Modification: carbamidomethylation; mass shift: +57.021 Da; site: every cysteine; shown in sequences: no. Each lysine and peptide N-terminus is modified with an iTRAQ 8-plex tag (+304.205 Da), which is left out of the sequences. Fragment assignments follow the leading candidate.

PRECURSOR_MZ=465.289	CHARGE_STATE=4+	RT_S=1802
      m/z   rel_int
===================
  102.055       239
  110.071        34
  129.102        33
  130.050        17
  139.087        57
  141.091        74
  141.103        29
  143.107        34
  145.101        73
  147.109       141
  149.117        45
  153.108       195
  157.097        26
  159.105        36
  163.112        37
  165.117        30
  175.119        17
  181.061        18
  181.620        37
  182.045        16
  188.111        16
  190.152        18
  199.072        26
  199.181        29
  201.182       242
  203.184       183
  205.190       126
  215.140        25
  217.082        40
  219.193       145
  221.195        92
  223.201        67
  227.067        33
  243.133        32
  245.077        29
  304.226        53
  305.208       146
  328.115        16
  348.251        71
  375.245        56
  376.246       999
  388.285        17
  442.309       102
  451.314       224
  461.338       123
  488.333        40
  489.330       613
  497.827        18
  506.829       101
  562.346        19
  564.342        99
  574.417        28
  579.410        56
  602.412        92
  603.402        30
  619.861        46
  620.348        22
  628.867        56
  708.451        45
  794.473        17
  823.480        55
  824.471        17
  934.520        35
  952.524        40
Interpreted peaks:
  451.314 y1
  442.309 y2++
  506.829 y3++
  564.342 y4++
  628.867 y5++
  376.246 b1
  489.330 b2
  602.412 b3
  497.827 y3-H2O++
  619.861 y5-H2O++
  620.348 y5-NH3++
  348.251 a1
  461.338 a2
  574.417 a3
  243.133 int LE
  562.346 int EK
  102.055 imm(E)
  305.208 cleaved tag
Peptide candidates:
1) ALLEN[Deamidated]EKK	high, 99%
Molecular formula: C62[13C]21H144N19[15N]3O24; Cleavages seen: 7 of 7; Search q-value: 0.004; Protein: Moesin (MSN, A0A452EEE2); Residues: 410-417; Measured neutral mass: 1857.127 Da

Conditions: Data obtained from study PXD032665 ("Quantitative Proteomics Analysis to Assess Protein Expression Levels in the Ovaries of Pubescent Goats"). Sample from Capra hircus. Sample details: strain: Anhui white goat; material: ovary; itraq mix: prepubertal and pubertal ovaries. enzyme=trypsin. Acquisition instrument: Q Exactive HF.